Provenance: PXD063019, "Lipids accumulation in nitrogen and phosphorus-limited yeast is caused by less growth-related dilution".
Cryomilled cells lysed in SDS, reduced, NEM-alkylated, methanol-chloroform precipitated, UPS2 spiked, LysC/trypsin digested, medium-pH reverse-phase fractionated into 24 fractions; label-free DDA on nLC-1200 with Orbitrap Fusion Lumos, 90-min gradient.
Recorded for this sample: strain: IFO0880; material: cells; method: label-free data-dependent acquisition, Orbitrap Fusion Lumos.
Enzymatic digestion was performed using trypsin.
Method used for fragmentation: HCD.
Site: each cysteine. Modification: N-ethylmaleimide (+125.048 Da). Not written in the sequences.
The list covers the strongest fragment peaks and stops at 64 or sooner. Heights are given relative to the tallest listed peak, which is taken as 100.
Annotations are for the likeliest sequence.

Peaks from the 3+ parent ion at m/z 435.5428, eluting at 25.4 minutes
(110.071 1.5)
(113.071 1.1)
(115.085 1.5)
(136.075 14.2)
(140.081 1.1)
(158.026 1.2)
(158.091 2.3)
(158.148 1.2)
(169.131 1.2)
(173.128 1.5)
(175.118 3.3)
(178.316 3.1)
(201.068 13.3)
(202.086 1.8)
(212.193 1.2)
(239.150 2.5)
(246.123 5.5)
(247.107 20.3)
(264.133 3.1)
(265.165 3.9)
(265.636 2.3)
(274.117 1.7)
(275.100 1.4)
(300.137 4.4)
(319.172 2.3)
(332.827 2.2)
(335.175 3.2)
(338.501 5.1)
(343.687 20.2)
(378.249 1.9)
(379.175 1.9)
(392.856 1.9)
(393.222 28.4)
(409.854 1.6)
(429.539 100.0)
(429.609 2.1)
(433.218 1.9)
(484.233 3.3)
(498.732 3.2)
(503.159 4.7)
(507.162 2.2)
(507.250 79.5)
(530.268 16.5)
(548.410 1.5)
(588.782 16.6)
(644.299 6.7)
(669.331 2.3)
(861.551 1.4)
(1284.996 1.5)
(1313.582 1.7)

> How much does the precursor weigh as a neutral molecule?
The neutral mass is 1303.607 Da, from (m/z − 1.00728) × 3.

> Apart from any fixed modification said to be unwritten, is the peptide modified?
Negative.

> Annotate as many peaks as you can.
| m/z | ion |
|---|---|
| 175.118 | y(1) +R |
| 319.172 | y(3) +SG |
| 433.218 | y(4) +N |
| 530.268 | y(5) +P |
| 265.636 | y(5)++ |
| 343.687 | y(6)++ +R |
| 393.222 | y(7)++ +V |
| 507.250 | y(8)++ +C |
| 338.501 | y(8)+++ |
| 588.782 | y(9)++ +Y |
| 392.856 | y(9)+++ |
| 158.091 | y(1)-NH3 |
| 335.175 | y(6)-NH3++ |
| 498.732 | y(8)-NH3++ |
| 274.117 | b(2)-H2O |
| 275.100 | b(2)-NH3 |
| 503.159 | b(3)-NH3 |
| 379.175 | b(5)-H2O++ |
| 264.133 | a(2) |
| 429.539 | p-H2O+++ |
| 484.233 | int CVR |
| 136.075 | Imm-Y |

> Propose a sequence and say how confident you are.
QYCVRPNSGR
Confidence: 99%